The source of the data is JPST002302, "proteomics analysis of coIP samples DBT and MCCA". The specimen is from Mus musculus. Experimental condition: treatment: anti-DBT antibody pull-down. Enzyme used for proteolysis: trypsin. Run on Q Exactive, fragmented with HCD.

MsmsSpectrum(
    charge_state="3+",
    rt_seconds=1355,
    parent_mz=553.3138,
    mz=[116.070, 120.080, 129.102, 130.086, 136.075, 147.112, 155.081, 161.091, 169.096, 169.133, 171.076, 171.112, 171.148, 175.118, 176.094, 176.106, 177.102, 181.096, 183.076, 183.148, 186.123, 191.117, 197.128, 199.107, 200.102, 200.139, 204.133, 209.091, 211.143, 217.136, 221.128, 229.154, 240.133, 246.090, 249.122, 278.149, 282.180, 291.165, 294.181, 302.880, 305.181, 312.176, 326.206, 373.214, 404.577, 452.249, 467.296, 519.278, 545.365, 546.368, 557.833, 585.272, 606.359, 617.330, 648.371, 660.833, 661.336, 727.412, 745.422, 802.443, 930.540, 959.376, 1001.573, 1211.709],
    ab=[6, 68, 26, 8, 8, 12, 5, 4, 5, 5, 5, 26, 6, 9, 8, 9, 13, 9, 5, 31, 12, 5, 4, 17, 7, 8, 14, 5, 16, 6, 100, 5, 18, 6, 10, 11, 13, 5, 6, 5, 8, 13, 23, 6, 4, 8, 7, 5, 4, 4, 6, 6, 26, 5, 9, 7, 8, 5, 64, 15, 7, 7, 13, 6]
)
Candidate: TFPTPIAK[+57.0215]PPVFTGK, 0.90
PTMs: carbamidomethylation on K8
Theoretical neutral mass: 1656.9239 Da
Intensity explained: 67%
Bond coverage: 11 of 14
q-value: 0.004
Protein match: Lipoamide acyltransferase component of branched-chain alpha-keto acid dehydrogenase complex, mitochondrial (Dbt, P53395)
Protein's organism: Mus musculus
Precursor neutral mass: 1656.920 Da
Annotated peaks: 120.08 is imm(F); 129.10 is y1-H2O; 130.09 is y1-NH3; 147.11 is y1; 169.13 is internal-PV-CO; 171.11 is internal-PT-CO; 181.10 is internal-PT-H2O; 183.15 is internal-PI-CO; 186.12 is y2-H2O; 197.13 is internal-PV; 199.11 is internal-PT; 204.13 is y2; 211.14 is internal-PI; 221.13 is a2; 249.12 is b2; 282.18 is internal-PIA; 294.18 is internal-PPV; 305.18 is y3; 373.21 is y7++; 452.25 is y4; 467.30 is internal-PIAK[+57.0215]; 557.83 is y10++; 606.36 is y11++; 648.37 is y6; 727.41 is y7-H2O; 745.42 is y7; 930.54 is y8; 1001.57 is y9; 1211.71 is y11